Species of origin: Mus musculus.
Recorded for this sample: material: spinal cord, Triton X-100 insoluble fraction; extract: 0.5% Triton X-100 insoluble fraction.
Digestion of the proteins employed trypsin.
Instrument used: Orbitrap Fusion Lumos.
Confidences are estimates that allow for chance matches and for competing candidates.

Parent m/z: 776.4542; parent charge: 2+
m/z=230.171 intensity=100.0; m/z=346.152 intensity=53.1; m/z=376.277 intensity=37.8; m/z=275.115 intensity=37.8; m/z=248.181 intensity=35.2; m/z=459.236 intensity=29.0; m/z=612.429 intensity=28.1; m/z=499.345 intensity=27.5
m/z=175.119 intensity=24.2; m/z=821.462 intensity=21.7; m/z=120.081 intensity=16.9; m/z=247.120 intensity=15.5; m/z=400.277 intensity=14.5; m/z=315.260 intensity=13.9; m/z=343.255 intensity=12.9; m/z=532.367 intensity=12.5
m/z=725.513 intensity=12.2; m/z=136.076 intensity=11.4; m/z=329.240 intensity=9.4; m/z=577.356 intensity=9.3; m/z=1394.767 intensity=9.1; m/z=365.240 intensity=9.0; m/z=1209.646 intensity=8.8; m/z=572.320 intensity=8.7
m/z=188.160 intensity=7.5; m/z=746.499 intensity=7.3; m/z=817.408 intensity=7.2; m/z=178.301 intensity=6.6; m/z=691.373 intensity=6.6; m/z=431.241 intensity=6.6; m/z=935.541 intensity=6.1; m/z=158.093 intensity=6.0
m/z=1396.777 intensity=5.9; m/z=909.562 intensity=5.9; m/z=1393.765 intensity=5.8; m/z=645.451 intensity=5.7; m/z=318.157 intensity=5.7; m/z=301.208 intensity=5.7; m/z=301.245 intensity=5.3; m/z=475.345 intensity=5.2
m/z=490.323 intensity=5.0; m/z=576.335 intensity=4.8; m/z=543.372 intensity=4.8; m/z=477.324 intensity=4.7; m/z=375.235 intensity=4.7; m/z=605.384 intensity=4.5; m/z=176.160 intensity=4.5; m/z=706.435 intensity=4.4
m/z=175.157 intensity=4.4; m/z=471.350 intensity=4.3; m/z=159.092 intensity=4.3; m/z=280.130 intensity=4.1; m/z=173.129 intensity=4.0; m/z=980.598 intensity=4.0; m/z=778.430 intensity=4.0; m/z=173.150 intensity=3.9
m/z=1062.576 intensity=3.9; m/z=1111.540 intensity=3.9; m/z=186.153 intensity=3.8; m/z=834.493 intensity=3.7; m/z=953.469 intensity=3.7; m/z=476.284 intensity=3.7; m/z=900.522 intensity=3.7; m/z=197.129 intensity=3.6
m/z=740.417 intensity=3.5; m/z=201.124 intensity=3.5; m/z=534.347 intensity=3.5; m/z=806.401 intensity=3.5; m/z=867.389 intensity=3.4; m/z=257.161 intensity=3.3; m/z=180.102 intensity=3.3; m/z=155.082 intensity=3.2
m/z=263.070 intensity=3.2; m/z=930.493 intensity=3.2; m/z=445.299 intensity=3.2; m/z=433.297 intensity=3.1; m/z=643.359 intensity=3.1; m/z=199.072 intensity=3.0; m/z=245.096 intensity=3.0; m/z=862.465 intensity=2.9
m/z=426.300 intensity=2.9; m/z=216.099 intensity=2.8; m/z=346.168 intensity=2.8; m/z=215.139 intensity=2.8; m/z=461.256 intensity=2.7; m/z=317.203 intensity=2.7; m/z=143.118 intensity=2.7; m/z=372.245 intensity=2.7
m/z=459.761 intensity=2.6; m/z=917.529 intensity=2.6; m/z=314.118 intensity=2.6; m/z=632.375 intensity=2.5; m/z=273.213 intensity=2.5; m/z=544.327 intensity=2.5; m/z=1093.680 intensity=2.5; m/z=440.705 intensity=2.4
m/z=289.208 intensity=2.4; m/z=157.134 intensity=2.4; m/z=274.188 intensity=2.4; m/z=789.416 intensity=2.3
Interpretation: [TMT6plex]-IFSLSGTLETVR (prob. 90%)
Mods: a TMT 6/10/11-plex tag on the N-terminus | Cleavages seen: 9 of 11 | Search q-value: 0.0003 | Source protein: Polymerase delta-interacting protein 2 (Poldip2, Q91VA6) | Residues: 286-297 | Order not fixed by the main ion series: S5-G6, L8-E9
Peak labels: Imm-F 120.081; y1-NH3 158.093; y1 175.119; whole tag 230.171; y2-NH3 257.161; y2 274.188; a1 315.260; b1 343.255; y3 375.235; b2 490.323; b3 577.356; b6 834.493; y8 862.465; b7-H2O 917.529; b7 935.541; y10 1062.576; y11 1209.646